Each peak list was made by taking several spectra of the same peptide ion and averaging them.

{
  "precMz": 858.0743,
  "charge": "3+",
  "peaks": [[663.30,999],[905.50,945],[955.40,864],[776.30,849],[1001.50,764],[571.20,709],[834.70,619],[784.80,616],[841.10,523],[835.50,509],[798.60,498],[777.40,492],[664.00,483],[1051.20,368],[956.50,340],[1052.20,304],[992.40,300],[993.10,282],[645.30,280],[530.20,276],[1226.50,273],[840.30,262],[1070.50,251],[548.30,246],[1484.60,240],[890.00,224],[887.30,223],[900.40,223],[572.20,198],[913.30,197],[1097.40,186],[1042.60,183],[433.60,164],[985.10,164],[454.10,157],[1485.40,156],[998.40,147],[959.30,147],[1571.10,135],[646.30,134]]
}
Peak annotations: y4 (548.30) | y5 (663.30) | y6 (776.30) | y7 (905.50) | y18++ (1001.50) | y19++ (1051.20) | b6 (571.20) | b10 (998.40) | b17++ (834.70) | b19++ (955.40) | b21++ (1070.50) | y4-H2O (530.20) | y5-H2O (645.30) | y7-H2O (887.30) | y8-NH3 (959.30) | b18-H2O++ (890.00) | b6 M+1 (572.20) | y5-H2O M+1 (646.30) | y6 M+1 (777.40)
Peptide call: EGSVVVPVC(cam)AAVEADIAELDDEER
Certainty: probable
Close rivals: n/a
Mods: carbamidomethylation on C9; Molecular formula: C107H174N28O43S; Matched intensity: 59%; Source protein: Ribosome-binding ATPase YchF (ychF, P0ABU2); Residues: 229-252; Taxon: Escherichia coli

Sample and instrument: Sample origin: Escherichia coli. Precursor fragmentation: CID. Low-resolution MS/MS; allow 0.5 m/z on fragment masses.